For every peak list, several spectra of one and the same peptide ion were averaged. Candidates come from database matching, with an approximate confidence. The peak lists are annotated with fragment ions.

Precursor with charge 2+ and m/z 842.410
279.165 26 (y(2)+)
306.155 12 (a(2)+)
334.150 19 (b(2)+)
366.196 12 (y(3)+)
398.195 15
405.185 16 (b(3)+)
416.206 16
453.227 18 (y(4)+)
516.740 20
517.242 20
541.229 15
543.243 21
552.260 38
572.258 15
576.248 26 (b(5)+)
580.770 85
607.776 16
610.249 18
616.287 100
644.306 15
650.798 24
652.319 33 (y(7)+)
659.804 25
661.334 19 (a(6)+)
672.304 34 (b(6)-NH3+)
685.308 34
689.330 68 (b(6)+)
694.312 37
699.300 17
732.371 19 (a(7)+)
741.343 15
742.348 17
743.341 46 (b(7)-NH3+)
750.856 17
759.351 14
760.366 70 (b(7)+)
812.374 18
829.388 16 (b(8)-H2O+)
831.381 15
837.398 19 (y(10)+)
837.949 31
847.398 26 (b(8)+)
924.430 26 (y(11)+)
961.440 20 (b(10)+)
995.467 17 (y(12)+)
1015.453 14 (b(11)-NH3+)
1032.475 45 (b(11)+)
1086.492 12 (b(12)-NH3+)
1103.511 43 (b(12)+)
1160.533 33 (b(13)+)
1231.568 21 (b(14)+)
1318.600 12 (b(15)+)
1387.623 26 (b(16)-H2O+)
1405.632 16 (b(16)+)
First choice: WFAGNLASGGAAGASSLF
Confidence: almost certain
Modified residues: none; Chemical formula: C77H110N20O23; Share of listed intensity explained: 54%

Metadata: Sampled organism(s): Zea mays. The method of fragmentation was CID.